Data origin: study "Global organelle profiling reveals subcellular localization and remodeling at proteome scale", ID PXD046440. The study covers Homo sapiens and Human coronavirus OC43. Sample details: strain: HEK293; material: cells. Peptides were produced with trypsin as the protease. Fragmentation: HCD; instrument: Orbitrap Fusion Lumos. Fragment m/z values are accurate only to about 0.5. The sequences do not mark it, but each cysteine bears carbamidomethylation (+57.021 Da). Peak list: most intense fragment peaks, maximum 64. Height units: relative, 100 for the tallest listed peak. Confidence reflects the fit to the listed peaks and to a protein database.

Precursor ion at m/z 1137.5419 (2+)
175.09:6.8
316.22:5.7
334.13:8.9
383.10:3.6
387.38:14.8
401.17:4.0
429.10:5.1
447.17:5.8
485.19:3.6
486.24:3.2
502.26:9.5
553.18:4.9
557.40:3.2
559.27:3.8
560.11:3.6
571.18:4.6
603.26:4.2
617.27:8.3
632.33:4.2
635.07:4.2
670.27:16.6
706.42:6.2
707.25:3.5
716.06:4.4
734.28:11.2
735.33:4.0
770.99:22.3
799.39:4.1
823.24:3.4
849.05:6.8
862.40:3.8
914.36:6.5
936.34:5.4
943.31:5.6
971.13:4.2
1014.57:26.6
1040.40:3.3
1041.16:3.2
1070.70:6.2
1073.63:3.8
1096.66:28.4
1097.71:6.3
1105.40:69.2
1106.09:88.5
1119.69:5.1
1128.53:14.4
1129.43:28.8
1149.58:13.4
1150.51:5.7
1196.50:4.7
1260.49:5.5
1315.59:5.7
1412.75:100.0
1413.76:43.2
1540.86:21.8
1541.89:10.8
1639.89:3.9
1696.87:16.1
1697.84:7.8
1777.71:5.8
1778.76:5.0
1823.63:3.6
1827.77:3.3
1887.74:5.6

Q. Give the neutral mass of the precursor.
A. Take the m/z, subtract 1.00728, multiply what remains by 2, and you get 2273.069 Da.

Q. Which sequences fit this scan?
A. EGM[+15.9949]LMGVKPGEDASGPAEDLVR
Chance of being right: 99%

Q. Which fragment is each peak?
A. 1412.75: y14, 1413.76: y14 isotope, 1129.43: y11, 1014.57: y10, 770.99: y15 2+, 1540.86: y15, 1696.87: y17, 387.38: y3, 734.28: b7, 1541.89: y15 isotope, 502.26: y4, 334.13: b3, 617.27: b6-H2O, 1697.84: y17 isotope, 175.09: y1, 849.05: y17 2+, 706.42: a7, 447.17: b4, 316.22: b3-H2O, 1315.59: y13, 943.31: y9, 1887.74: b19, 1260.49: b12, 429.10: b4-H2O, 971.13: y19 2+, 635.07: b6, 799.39: y7, 735.33: b7 isotope, 1639.89: y16, 862.40: b8, 485.19: y4-NH3, 1827.77: y18

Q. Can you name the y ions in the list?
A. y1, y3, y4, y7, y9, y10, y11, y13, y14, y15, y16, y17, y18 and y19.

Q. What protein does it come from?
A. Rab11 family-interacting protein 1 (RAB11FIP1, Q6WKZ4, Homo sapiens), residues 464 to 485.